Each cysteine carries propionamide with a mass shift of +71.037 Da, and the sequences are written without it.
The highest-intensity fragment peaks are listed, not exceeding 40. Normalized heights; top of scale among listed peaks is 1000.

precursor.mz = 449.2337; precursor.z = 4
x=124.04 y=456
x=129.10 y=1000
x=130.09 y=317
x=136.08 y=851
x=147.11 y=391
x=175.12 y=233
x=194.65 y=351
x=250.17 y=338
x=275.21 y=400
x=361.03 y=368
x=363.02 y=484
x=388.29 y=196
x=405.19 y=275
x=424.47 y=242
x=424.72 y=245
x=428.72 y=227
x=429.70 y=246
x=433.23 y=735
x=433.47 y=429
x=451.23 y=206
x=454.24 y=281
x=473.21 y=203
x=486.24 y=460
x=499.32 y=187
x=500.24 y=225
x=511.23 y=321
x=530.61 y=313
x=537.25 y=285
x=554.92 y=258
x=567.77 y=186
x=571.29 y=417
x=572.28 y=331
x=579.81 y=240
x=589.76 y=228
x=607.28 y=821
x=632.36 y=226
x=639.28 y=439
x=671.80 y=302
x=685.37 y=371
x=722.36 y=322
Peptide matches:
1. GM[Oxidation]GGAFVLVLYDEIKK and a potassium ion in place of a proton (+37.956 Da), position not fixed by the fragments - 10%
2. GM[Oxidation]GGAFVLVLYDELKK, carrying a potassium ion in place of a proton (+37.956 Da) at an undetermined site - 10%
Leucine and isoleucine cannot be told apart here.
Observed mass: 1792.906 Da
Explained peaks (top candidate): 129.10 y1-H2O; 136.08 imm Y; 433.23 precursor-CH4SO^4+; 433.47 precursor-CH4SO^4+ isotope; 571.29 y9-NH3^2+; 275.21 y2; 147.11 y1; 685.37 b8-CH4SO; 194.65 y3^2+; 250.17 y4-H2O^2+; 572.28 b7-CH4SO; 130.09 y1-NH3; 530.61 y14^3+; 579.81 y9^2+; 473.21 b6-CH4SO; 388.29 y3; 499.32 y4-H2O

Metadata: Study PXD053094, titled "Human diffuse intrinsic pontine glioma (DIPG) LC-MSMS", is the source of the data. Derived from Homo sapiens. The sample: material: anti-Flag immunoprecipitate from whole-cell lysate; extract: Flag affinity pull-down, SDS-PAGE gel bands. The digest was prepared with trypsin. Spectra from Q Exactive HF, fragmentation method HCD.